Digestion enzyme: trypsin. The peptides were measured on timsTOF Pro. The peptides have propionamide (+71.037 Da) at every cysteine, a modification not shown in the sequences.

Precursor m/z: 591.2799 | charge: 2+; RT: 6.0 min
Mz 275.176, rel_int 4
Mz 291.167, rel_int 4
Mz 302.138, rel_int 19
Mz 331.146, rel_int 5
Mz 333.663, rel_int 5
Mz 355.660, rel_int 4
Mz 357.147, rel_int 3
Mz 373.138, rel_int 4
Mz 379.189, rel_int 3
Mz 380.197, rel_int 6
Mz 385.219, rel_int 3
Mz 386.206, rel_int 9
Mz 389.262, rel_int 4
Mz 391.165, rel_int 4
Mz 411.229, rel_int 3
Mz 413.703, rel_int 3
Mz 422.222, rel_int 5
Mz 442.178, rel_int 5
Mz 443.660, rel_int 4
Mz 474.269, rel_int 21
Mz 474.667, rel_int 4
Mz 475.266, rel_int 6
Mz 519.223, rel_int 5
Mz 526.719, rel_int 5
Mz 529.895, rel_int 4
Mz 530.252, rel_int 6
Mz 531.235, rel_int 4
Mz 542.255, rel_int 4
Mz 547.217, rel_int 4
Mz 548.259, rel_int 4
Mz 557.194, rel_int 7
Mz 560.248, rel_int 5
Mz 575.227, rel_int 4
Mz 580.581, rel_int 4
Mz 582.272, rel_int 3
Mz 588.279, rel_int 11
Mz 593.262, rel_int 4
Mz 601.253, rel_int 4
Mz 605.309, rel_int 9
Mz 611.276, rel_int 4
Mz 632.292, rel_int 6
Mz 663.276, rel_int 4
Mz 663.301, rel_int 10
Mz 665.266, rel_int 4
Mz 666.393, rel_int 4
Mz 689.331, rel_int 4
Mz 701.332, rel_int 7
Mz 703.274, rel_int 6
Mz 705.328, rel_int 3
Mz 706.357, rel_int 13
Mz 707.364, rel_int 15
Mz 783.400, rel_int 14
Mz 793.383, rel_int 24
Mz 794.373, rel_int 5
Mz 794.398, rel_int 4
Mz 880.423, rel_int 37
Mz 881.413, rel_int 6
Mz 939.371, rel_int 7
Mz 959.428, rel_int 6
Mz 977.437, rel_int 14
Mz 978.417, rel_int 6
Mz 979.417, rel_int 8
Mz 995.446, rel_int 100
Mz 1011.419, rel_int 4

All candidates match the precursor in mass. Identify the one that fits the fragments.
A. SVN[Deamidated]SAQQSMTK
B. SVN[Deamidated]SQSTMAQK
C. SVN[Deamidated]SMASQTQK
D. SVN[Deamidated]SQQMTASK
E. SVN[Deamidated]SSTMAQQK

Option E, SVN[Deamidated]SSTMAQQK. For the b and y ions, the match counts are 4 for A, 5 for B, 5 for C, 4 for D and 8 for E.

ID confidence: almost certain, 99%
Peak identities:
y9	995.446
y8	880.423
y7	793.383
y4	474.269
b3	302.138
y9-H2O	977.437
y6	706.357
y5-NH3	588.279
y5	605.309
y3-NH3	386.206
y9-NH3	978.417
internal MAQ	331.146
y6-NH3	689.331
y2	275.176
internal STMA	391.165
y3-H2O	385.219
prec-H2O++	582.272